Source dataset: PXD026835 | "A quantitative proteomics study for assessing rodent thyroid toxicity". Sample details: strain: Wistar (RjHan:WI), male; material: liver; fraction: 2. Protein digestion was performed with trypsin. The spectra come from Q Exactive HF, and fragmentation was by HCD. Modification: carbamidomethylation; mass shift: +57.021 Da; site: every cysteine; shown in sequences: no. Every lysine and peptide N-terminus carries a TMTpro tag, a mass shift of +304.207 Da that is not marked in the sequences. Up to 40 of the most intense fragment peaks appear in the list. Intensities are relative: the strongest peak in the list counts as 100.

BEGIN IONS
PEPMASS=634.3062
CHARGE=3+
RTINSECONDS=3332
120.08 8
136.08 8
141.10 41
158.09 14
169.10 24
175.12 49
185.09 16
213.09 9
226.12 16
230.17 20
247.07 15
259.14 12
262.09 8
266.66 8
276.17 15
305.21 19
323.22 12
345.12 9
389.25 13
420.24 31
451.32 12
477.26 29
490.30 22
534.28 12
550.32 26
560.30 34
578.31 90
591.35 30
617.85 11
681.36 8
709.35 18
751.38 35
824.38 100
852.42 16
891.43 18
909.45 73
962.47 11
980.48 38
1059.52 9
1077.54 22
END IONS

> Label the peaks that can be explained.
175.12 [y1 +R] | 276.17 [y2 +T] | 389.25 [y3 +L] | 490.30 [y4 +T] | 591.35 [y5 +T] | 751.38 [y6 +C] | 852.42 [y7 +T] | 909.45 [y8 +G] | 980.48 [y9 +A] | 1077.54 [y10 +P] | 420.24 [b1 +D] | 477.26 [b2 +G] | 578.31 [b3 +T] | 709.35 [b4 +M] | 824.38 [b5 +D] | 158.09 [y1-NH3] | 259.14 [y2-NH3] | 891.43 [y8-H2O] | 962.47 [y9-H2O] | 1059.52 [y10-H2O] | 560.30 [b3-H2O] | 550.32 [a3] | 681.36 [a4] | 141.10 [internal PA-CO] | 169.10 [internal PA] | 185.09 [internal DP-CO] | 213.09 [internal DP] | 226.12 [internal PAG] | 247.07 [internal MD] | 262.09 [internal TC] | 305.21 [tag ion]

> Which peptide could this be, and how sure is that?
DGTMDPAGTCTTLTR
Est. probability: 0.99